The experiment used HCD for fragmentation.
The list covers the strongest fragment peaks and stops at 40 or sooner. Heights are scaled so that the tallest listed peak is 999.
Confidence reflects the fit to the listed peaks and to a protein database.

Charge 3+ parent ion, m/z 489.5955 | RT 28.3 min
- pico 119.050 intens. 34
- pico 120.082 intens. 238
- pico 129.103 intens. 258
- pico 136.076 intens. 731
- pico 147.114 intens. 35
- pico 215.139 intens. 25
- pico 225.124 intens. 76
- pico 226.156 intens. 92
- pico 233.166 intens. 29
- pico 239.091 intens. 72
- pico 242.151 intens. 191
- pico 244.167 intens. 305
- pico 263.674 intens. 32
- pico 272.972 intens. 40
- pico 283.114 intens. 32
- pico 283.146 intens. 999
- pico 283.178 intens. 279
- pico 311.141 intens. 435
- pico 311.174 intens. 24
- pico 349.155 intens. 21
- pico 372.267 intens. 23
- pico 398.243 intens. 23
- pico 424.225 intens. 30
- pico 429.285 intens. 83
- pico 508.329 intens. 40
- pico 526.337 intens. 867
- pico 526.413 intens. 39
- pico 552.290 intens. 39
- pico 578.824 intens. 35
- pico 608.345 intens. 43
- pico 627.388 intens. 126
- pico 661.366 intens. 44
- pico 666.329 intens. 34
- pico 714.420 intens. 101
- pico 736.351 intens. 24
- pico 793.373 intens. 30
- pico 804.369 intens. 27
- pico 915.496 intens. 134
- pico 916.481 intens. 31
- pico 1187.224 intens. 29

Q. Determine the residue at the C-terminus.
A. Lysine (K).

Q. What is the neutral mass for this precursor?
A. 1465.765 Da. Working: subtract the proton mass 1.00728 from the m/z, then multiply by 3.

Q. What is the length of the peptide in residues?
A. Peptide length = 13 residues.

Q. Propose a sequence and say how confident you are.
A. YFLQNSSTPGKPK (prob. 99%)

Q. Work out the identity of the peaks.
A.
120.082 immonium F
129.103 y1-H2O
136.076 immonium Y
147.114 y1
226.156 y2-H2O
242.151 int. LQ
244.167 y2
263.674 y5++
283.146 a2
283.178 int. PGK
311.141 b2
372.267 y3
424.225 b3
429.285 y4
526.337 y5
552.290 b4
578.824 y11++
627.388 y6
666.329 b5
714.420 y7
915.496 y9

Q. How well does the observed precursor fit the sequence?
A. Theoretical m/z 489.5928; mass error +5.5 ppm.